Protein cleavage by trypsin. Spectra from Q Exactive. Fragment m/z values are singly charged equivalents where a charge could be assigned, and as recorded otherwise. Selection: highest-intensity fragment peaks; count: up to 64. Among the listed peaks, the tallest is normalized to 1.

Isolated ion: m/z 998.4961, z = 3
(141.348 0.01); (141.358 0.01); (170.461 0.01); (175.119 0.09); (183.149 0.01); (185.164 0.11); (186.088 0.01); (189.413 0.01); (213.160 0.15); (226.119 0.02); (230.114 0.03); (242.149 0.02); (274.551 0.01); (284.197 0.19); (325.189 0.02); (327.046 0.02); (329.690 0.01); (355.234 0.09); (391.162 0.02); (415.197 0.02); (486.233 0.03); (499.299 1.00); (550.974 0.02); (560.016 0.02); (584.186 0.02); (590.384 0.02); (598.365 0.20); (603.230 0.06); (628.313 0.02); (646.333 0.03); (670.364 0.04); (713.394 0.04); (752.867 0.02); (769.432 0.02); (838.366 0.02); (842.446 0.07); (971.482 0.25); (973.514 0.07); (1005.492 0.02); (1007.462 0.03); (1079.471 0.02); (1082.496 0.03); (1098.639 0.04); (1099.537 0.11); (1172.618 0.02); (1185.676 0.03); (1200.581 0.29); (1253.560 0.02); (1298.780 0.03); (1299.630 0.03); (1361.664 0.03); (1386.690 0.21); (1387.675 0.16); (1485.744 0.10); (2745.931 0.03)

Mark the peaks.
175.12,y1 +R
499.30,y4 +PQV
598.37,y5 +V
713.39,y6 +D
842.45,y7 +E
971.48,y8 +E
1099.54,y9 +Q
1200.58,y10 +T
1386.69,y12 +SV
1485.74,y13 +V
213.16,b2 +VI
284.20,b3 +A
355.23,b4 +A
670.36,b7 +PSM
769.43,b8 +V
1361.66,b13
1082.50,y9-NH3
185.16,a2
226.12,int. PQ
230.11,int. TQ
325.19,int. VPQ
391.16,int. FEN

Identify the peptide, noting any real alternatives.
VIAAPSMVAMFENFVSVTQEEDVPQVR (prob. 0.99)

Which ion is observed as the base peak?
The signal at m/z 499.299 corresponds to y4, namely the last 4 residues (PQVR), charge 1+.